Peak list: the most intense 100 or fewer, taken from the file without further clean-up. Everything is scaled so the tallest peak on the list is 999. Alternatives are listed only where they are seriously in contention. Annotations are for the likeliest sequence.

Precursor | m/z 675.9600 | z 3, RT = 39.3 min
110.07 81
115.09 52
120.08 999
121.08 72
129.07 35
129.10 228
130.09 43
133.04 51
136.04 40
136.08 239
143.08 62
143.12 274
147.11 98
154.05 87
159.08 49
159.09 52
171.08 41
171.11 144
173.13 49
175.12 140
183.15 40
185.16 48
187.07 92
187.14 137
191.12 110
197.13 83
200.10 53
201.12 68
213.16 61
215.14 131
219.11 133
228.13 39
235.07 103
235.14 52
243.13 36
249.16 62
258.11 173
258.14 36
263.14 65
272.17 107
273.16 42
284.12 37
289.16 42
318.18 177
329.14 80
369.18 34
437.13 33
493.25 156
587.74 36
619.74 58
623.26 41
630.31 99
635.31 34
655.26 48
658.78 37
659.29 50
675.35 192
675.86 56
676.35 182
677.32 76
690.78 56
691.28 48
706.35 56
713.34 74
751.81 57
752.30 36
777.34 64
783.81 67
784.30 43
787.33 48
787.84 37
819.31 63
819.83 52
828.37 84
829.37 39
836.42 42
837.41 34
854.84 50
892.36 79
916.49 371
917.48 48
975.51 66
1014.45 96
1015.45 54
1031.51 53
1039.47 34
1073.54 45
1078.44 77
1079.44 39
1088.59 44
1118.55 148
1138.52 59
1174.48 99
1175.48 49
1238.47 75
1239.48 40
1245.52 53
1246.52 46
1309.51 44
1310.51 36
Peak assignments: H immonium at 110.07 | F immonium at 120.08 | F immonium+i at 121.08 | C(cam) immonium at 133.04 | a2 at 143.12 | W immonium at 159.09 | b2 at 171.11 | y1 at 175.12 | internal AAG at 200.10 | internal AGE at 258.11 | y2 at 289.16 | b3 at 318.18 | internal AAGE at 329.14 | y4 at 493.25 | y9-64^2 at 587.74 | y9^2 at 619.74 | y10-64^2 at 623.26 | y5 at 630.31 | y10^2 at 655.26 | y11-64^2 at 658.78 | y11-64^2+i at 659.29 | y11^2 at 690.78 | y11^2+i at 691.28 | y6-64 at 713.34 | y13-64^2 at 751.81 | y6 at 777.34 | y13^2 at 783.81 | y7-64 at 828.37 | y7-64+i at 829.37 | y15^2 at 854.84 | y7 at 892.36 | y8-64 at 1014.45 | y8-64+i at 1015.45 | y8 at 1078.44 | y8+i at 1079.44 | y9-64 at 1174.48 | y9-64+i at 1175.48 | y9 at 1238.47 | y9+i at 1239.48 | y10-64 at 1245.52 | y10-64+i at 1246.52 | y10 at 1309.51 | y10+i at 1310.51
Ranked matches:
#1 GLFAAGEAAC(cam)WDM(ox)HGFNR (prob. 99%)
Molecular formula: C88H124N26O26S2 | Monoisotopic mass: 2024.8622 Da | Bond coverage: 13 of 17 | Precursor neutral mass: 2024.858 Da | Residues whose order the peaks leave open: G1-L2, G6-E7, G15-F16

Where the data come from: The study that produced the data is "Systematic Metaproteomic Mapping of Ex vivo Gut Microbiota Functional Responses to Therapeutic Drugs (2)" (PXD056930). Conditions of this sample: organism: human gut metagenome; material: feces (ex vivo cultured gut microbiota). Protein cleavage by trypsin. Instrument: Orbitrap Exploris 480, HCD.